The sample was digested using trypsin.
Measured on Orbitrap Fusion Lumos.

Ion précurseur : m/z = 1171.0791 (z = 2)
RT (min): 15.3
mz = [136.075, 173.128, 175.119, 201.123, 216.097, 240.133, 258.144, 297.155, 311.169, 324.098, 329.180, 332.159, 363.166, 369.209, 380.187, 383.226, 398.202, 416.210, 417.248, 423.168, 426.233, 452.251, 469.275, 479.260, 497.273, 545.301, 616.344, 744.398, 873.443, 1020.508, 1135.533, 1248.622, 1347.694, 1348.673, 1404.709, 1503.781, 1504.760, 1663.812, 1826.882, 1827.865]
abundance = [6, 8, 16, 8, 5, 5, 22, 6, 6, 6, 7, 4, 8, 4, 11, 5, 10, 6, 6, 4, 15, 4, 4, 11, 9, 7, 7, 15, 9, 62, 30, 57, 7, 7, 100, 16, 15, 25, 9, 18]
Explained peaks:
175.119,y1 +R
417.248,y3 +LE
545.301,y4 +Q
616.344,y5 +A
744.398,y6 +Q
873.443,y7 +E
1020.508,y8 +F
1135.533,y9 +D
1248.622,y10 +L
1347.694,y11 +V
1404.709,y12 +G
1503.781,y13 +V
1663.812,y14 +C(cam)
1826.882,y15 +Y
201.123,b2 +SL
258.144,b3 +G
329.180,b4 +A
416.210,b5 +S
240.133,b3-18
311.169,b4-18
398.202,b5-18
497.273,b6-18
173.128,a2
216.097,internal GAS
324.098,internal YC(cam)
423.168,internal VYC(cam)
136.075,imm. Y
Candidate: SLGASVYC(cam)VGVLDFEQAQLER (confidence 0.99)
Modified residues: carbamidomethylation on C8; Calculated monoisotopic mass: 2340.1420 Da; Precursor error: +0.7 ppm; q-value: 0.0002; Neutral mass: 2340.144 Da; Order taken from the database: S1-L2, L19-E20